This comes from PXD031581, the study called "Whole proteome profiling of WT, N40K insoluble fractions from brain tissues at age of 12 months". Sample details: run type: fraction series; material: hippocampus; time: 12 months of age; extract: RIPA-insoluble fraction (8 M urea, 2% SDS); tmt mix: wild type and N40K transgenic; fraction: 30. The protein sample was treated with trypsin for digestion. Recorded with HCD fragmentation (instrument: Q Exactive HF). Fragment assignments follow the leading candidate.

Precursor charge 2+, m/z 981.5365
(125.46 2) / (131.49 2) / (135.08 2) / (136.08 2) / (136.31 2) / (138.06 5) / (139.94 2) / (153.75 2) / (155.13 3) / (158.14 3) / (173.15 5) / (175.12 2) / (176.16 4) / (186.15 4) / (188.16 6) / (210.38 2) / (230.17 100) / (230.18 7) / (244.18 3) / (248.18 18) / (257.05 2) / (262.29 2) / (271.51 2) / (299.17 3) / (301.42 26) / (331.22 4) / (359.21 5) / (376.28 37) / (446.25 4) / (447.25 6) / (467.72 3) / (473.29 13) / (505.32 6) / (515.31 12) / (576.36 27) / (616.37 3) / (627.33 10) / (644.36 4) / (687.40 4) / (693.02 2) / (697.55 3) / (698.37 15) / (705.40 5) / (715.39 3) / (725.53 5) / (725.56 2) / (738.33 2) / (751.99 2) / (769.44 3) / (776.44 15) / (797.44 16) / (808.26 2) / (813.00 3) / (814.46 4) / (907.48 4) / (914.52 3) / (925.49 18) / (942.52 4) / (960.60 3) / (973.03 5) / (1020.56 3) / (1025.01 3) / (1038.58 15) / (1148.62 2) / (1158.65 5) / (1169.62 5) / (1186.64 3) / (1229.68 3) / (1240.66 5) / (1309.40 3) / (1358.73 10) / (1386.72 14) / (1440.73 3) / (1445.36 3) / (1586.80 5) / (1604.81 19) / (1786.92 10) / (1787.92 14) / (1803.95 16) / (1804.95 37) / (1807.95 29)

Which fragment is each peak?
376.28 = y1, 505.32 = y2, 576.36 = y3, 705.40 = y4, 776.44 = y5, 907.48 = y6, 1020.56 = y7, 1148.62 = y8, 359.21 = b1, 515.31 = b2, 644.36 = b3, 715.39 = b4, 814.46 = b5, 942.52 = b6, 1186.64 = b8, 1386.72 = b10, 1586.80 = b12, 1229.68 = y9-H2O, 627.33 = b3-NH3, 698.37 = b4-NH3, 797.44 = b5-NH3, 925.49 = b6-NH3, 1038.58 = b7-NH3, 1169.62 = b8-NH3, 1240.66 = b9-NH3, 1440.73 = b11-NH3, 331.22 = a1, 616.37 = a3, 687.40 = a4, 914.52 = a6, 1158.65 = a8, 1358.73 = a10, 973.03 = precursor-NH3^2, 299.17 = AVQ internal, 230.17 = whole tag

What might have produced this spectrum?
{"[TMT6plex]-EREAVQLMAEAEK[TMT6plex]": 0.90}